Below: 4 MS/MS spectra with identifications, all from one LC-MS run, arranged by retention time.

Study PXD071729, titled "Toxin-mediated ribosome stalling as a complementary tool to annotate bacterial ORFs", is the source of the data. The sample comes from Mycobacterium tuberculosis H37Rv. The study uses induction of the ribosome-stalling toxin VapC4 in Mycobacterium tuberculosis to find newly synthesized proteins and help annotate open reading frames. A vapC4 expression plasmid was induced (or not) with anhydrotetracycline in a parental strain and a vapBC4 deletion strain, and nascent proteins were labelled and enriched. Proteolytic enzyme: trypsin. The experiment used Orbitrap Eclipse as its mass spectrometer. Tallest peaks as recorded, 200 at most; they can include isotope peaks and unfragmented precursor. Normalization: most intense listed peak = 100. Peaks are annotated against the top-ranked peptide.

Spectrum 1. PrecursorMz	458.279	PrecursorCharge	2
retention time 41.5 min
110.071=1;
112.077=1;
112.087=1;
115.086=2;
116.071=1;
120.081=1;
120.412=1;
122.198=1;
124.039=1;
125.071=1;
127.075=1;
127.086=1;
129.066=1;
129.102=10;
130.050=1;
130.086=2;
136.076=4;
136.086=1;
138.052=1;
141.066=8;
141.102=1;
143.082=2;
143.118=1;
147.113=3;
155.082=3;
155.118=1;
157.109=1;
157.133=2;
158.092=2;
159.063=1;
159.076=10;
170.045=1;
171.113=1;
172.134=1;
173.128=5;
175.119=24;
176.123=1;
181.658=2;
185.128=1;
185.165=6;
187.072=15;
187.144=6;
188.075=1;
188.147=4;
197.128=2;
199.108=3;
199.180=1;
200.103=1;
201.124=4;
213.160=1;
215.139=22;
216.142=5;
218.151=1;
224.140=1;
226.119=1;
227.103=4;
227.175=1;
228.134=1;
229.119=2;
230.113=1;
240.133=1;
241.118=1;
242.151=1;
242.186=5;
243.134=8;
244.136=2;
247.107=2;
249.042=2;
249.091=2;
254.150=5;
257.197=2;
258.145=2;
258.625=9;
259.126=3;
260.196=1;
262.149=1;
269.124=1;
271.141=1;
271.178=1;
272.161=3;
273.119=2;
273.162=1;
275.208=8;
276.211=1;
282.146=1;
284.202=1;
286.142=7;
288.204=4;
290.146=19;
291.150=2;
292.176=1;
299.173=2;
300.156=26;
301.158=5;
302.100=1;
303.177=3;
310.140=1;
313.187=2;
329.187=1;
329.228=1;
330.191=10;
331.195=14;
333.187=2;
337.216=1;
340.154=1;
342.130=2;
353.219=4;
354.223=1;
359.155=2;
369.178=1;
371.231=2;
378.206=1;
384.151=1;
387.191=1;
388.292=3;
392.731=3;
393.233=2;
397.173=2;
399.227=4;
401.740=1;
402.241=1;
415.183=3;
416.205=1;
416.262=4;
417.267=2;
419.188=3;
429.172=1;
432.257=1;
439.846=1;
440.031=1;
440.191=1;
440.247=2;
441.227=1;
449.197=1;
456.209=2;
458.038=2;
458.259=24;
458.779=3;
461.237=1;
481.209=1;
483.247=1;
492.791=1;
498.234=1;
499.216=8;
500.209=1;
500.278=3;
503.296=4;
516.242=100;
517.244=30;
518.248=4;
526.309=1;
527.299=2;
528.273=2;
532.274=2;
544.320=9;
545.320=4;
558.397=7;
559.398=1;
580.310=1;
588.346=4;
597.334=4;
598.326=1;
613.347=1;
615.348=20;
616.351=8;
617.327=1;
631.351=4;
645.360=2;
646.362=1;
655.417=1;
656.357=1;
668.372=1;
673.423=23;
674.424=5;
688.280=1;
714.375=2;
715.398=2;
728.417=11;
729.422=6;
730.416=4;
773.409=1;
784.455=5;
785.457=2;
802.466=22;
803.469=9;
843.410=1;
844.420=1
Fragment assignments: 673.423 y6; 802.466 y7; 215.139 a2; 129.102 y1-H2O; 803.469 y7 isotope; 243.134 b2; 275.208 y2; 558.397 y5; 784.455 y7-H2O; 674.424 y6 isotope; 216.142 a2 isotope; 415.183 b4; 388.292 y3; 147.113 y1; 392.731 y7-H2O++; 244.136 b2 isotope; 393.233 y7-H2O++ isotope; 257.197 y2-H2O; 130.086 y1-NH3; 785.457 y7-H2O isotope; 397.173 b4-H2O; 559.398 y5 isotope; 655.417 y6-H2O; 276.211 y2 isotope; 337.216 y6++; 401.740 y7++; 340.154 b3-H2O
Hits: {"IEDGLLKK": 0.99}
Modifications: none
Explained intensity: 20%
Order not shown by the fragments: none
Likely interfering peptide: ADLVPEDR, 2+, precursor 457.73. Ions: 175.119 y1; 187.072 b2; 290.146 y2; 300.156 b3; 399.227 b4; 419.188 y3; 516.242 y4

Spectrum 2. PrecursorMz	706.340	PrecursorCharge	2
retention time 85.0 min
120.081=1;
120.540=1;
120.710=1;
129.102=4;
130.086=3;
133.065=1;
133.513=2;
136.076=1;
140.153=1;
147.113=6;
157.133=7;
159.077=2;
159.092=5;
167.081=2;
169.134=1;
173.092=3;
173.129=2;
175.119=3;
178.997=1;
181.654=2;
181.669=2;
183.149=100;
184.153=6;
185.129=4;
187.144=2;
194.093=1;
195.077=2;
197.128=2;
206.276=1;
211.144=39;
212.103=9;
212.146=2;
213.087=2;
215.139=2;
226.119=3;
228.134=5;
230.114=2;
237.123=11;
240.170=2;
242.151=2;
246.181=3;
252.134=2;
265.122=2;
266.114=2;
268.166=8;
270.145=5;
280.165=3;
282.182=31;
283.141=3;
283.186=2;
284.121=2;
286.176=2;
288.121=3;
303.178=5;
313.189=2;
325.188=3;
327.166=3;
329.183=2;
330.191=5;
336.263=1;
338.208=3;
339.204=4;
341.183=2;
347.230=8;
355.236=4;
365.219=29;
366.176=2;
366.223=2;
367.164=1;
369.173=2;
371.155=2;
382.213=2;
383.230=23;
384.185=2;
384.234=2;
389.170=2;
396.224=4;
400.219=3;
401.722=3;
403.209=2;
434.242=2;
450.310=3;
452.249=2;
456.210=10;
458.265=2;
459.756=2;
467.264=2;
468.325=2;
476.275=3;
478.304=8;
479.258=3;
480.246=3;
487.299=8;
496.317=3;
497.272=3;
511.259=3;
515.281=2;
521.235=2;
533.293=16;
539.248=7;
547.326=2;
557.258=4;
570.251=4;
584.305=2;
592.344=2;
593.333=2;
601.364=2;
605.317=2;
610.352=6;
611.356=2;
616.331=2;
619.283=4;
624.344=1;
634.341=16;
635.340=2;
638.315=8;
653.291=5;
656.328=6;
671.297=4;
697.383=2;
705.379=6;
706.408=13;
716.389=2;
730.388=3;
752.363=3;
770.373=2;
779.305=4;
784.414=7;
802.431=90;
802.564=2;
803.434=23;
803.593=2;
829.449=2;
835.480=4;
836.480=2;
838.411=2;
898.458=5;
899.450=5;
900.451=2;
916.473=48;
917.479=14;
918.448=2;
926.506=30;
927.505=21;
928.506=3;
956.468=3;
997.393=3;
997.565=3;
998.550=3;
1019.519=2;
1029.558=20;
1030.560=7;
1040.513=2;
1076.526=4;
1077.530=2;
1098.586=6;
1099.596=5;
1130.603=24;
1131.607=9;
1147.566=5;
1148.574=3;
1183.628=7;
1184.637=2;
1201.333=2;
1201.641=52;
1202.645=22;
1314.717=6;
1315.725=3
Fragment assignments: 237.123 a2; 1147.566 y11; 1076.526 y10; 175.119 y1; 1148.574 y11 isotope; 716.389 y6; 601.364 y5; 1019.519 y9; 265.122 b2; 918.448 y8; 1077.530 y10 isotope; 136.076 immonium Y
Hits: {"TYAGTSDDAELLR": 0.90}
Modifications: none
Explained intensity: 3%
Order not shown by the fragments: T1-Y2, S6-D7, A9-L12
Likely interfering peptide: PIATINPATGETVK, 2+, precursor 706.39. Ions: 147.113 y1; 211.144 b2; 246.181 y2; 282.182 b3; 347.230 y3; 383.230 b4; 533.293 y5; 610.352 b6; 634.341 y6; 705.379 y7; 802.431 y8; 916.473 y9; 1029.558 y10; 1130.603 y11; 1201.641 y12; 1314.717 y13

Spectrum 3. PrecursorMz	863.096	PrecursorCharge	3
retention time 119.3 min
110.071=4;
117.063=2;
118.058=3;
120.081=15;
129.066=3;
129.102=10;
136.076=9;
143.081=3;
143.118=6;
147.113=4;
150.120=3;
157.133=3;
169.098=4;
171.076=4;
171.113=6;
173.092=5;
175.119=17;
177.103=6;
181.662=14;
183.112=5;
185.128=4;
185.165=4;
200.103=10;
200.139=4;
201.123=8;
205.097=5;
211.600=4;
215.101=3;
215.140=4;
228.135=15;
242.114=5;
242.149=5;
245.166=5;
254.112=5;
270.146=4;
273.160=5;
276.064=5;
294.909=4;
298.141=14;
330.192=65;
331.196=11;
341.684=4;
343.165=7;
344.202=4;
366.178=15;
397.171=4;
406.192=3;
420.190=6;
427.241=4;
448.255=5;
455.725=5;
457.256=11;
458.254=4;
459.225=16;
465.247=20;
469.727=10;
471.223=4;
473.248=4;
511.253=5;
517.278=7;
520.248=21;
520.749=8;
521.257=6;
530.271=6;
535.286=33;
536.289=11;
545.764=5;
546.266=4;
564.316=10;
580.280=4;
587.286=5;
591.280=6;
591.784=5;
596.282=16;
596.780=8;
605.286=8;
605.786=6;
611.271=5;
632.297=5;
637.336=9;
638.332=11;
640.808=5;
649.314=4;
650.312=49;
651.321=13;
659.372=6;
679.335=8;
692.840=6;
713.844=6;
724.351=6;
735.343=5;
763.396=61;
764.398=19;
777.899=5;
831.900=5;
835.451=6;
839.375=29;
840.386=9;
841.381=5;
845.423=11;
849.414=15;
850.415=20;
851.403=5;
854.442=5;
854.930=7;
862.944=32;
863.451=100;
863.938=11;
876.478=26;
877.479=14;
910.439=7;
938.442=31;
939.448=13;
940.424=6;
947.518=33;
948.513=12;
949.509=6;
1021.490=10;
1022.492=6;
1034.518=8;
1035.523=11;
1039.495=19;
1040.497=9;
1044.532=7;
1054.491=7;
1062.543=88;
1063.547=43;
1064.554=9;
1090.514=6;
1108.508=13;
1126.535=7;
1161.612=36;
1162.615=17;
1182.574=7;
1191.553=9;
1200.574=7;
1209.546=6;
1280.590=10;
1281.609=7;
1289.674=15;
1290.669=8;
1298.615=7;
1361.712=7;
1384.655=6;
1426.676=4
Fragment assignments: 1062.543 y10; 763.396 y7; 650.312 y6; 1063.547 y10 isotope; 1161.612 y11; 947.518 y9; 535.286 y5; 938.442 b8; 839.375 b7; 876.478 y8; 520.248 b9++; 465.247 b4; 1039.495 b9; 764.398 y7 isotope; 175.119 y1; 1162.615 y11 isotope; 366.178 b3; 1289.674 y12; 228.135 int QV; 877.479 y8 isotope; 1108.508 b10-H2O; 651.321 y6 isotope; 939.448 b8 isotope; 536.289 y5 isotope; 1021.490 b9-H2O; 1280.590 b12-H2O; 564.316 b5; 469.727 b8++; 200.103 int AQ; 1064.554 y10 2nd isotope; 1040.497 b9 isotope; 605.286 b11-H2O++; 1290.669 y12 isotope; 201.123 a2; 520.749 b9++ isotope; 517.278 y5-H2O; 1044.532 y10-H2O; 343.165 int QVD; 1298.615 b12; 1126.535 b10; 605.786 b11-H2O++ isotope; 713.844 b13++; 724.351 b6; 1209.546 b11-H2O; 1022.492 b9-H2O isotope; 420.190 b7++; 276.064 int C[Carbamidomethyl]D; 632.297 y6-H2O; 640.808 b12-H2O++; 173.092 int TA; 448.255 y4; 1426.676 b13; 110.071 immonium H; 185.128 int AL; 200.139 int QV-CO; 215.101 int DV; 157.133 int AL-CO
Hits: {"VEHVVC[Carbamidomethyl]DVTSTAQVDALIDSTTAR": 0.99}
Modifications: carbamidomethylation on C6
Explained intensity: 53%
Order not shown by the fragments: V1-H3, T11-A12, T21-A23

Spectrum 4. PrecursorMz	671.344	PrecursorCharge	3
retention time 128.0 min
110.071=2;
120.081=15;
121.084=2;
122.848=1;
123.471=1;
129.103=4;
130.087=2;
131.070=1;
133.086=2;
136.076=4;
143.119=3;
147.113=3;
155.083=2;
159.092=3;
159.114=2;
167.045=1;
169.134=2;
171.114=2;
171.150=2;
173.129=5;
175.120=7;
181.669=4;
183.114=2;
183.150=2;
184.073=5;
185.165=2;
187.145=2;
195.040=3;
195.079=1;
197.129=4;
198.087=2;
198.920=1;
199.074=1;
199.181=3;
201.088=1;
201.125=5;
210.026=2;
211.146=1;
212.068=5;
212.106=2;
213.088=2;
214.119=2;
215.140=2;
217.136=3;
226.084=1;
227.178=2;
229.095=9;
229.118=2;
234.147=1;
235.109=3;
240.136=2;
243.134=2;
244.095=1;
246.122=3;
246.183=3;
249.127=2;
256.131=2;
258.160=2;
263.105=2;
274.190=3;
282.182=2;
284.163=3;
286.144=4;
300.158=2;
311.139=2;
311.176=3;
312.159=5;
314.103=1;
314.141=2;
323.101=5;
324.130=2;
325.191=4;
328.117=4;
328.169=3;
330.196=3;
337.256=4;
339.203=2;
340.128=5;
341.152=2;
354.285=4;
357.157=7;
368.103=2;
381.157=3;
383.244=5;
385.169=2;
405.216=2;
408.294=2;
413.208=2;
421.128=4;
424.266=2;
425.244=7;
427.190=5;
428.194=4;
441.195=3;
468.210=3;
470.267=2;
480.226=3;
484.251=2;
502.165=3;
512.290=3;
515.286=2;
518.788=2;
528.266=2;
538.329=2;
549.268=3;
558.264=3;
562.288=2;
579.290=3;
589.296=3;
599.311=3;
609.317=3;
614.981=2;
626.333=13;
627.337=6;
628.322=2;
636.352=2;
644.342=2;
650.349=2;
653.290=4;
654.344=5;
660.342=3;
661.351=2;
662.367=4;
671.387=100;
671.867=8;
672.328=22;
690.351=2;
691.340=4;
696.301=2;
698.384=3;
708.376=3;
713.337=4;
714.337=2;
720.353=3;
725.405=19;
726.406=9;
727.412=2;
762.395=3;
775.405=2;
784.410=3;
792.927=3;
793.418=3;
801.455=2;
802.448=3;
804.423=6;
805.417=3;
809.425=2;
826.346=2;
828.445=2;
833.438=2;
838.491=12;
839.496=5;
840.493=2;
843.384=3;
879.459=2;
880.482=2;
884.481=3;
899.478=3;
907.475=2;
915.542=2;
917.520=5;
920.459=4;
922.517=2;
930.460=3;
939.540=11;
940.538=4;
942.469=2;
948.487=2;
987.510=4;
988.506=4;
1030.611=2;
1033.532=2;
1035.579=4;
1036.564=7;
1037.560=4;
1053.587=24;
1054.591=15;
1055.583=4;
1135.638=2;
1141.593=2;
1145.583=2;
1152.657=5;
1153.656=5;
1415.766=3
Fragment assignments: 1053.587 y9; 725.405 y6; 1054.591 y9 isotope; 120.081 immonium F; 626.333 y5; 838.491 y7; 939.540 y8; 726.406 y6 isotope; 229.095 b2; 357.157 b3; 1036.564 y9-NH3; 627.337 y5 isotope; 1152.657 y10; 212.068 b2-NH3; 340.128 b3-NH3; 839.496 y7 isotope; 1153.656 y10 isotope; 383.244 y3; 713.337 b7; 940.538 y8 isotope; 286.144 int GID; 1035.579 y9-H2O; 1037.560 y9-NH3 isotope; 129.103 y1-H2O; 480.226 int VNEH; 147.113 y1; 792.927 y14++; 843.384 b8-NH3; 708.376 y6-NH3; 512.290 y4; 246.183 y2; 609.317 y5-NH3; 784.410 y14-NH3++; 381.157 int NEH; 828.445 y15++; 727.412 y6 2nd isotope; 696.301 b7-NH3; 1135.638 y10-NH3; 922.517 y8-NH3; 714.337 b7 isotope; 470.267 y8++; 518.788 y9-NH3++; 130.087 y1-NH3; 110.071 immonium H; 840.493 y7 2nd isotope; 121.084 immonium F isotope
Hits: {"NNQAGIDFVNTLVNEHVK": 0.99}
Modifications: none
Explained intensity: 34%
Order not shown by the fragments: G5-D7